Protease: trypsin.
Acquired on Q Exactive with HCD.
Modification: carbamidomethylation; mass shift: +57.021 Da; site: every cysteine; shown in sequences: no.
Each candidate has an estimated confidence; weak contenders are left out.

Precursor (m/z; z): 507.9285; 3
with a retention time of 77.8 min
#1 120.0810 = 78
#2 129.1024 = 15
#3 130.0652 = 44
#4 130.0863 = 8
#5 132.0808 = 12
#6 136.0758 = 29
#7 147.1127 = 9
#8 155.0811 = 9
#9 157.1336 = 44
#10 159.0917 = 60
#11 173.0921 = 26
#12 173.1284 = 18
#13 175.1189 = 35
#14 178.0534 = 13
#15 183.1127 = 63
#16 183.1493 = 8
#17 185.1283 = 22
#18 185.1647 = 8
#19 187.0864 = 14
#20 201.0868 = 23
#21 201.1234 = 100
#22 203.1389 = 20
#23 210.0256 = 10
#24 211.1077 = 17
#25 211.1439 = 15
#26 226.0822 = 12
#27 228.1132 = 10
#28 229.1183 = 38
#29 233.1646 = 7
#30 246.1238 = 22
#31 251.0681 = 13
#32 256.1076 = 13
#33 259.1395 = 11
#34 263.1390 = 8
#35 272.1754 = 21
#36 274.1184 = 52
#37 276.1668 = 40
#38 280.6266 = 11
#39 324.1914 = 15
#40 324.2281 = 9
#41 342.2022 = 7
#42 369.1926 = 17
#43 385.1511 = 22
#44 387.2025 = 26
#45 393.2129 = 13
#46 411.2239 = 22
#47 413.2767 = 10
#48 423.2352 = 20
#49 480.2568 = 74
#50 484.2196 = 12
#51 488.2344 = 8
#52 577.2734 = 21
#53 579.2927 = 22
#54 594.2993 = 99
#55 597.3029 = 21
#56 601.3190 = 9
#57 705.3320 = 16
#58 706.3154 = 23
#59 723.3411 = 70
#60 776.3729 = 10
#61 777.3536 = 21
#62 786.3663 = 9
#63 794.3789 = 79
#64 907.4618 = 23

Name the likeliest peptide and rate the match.
EVLSWLAENGFTR
Assignment confidence: very high, 99%

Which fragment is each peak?
y1 +R: 175.12
y2 +T: 276.17
y3 +F: 423.24
y4 +G: 480.26
y5 +N: 594.30
y6 +E: 723.34
y7 +A: 794.38
y8 +L: 907.46
b2 +EV: 229.12
b3 +L: 342.20
y2-NH3: 259.14
y5-NH3: 577.27
y6-H2O: 705.33
y6-NH3: 706.32
y7-H2O: 776.37
y7-NH3: 777.35
b2-H2O: 211.11
b3-H2O: 324.19
b4-H2O: 411.22
b5-H2O: 597.30
a2: 201.12
internal LA-CO: 157.13
internal AE-CO: 173.09
internal LA: 185.13
internal AE: 201.09
internal SW-CO: 246.12
internal SW-H2O: 256.11
internal SW: 274.12
internal LSW-H2O: 369.19
internal LSW: 387.20
immonium F: 120.08
immonium W: 159.09

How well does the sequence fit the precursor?
The deviation from the calculated m/z of 507.9281 is +0.9 ppm.